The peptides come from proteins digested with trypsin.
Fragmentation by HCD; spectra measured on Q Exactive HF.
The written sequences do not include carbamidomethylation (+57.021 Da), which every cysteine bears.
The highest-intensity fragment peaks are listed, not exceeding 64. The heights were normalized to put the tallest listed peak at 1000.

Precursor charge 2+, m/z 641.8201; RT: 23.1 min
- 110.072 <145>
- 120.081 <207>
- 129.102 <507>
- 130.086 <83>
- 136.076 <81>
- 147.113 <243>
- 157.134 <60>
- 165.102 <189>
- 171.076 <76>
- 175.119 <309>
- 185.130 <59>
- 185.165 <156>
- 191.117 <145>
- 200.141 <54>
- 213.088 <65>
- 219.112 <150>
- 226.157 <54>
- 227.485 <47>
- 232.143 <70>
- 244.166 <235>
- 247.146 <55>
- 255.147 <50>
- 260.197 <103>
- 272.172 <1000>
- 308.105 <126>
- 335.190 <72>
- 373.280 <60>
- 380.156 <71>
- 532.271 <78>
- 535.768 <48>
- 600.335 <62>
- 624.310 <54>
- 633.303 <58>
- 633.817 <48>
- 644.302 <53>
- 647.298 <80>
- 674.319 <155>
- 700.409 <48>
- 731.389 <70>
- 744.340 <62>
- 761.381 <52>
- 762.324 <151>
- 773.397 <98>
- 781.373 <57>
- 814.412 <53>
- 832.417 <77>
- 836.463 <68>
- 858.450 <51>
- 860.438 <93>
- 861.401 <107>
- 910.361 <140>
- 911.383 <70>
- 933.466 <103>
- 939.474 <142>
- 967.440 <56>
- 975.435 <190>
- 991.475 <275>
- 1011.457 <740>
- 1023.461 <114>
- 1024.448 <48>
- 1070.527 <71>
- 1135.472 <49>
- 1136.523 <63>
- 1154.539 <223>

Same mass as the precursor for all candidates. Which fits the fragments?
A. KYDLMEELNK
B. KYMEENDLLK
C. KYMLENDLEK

Candidate B.

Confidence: almost certain, 99%
Explained peaks: y1 (147.113), y2 (260.197), y3 (373.280), y6 (731.389), y7 (860.438), y8 (991.475), y9 (1154.539), b7 (910.361), b8 (1023.461), b9 (1136.523), y1-H2O (129.102), y1-NH3 (130.086), parent-NH3²⁺ (633.303), imm. Y (136.076)
Likely also present: FCNVDDDELR/2 at m/z 641.77, with y1 (175.119), b2 (308.105), y4 (532.271), y5 (647.298), y6 (762.324), y8 (975.435), y9 (1135.472)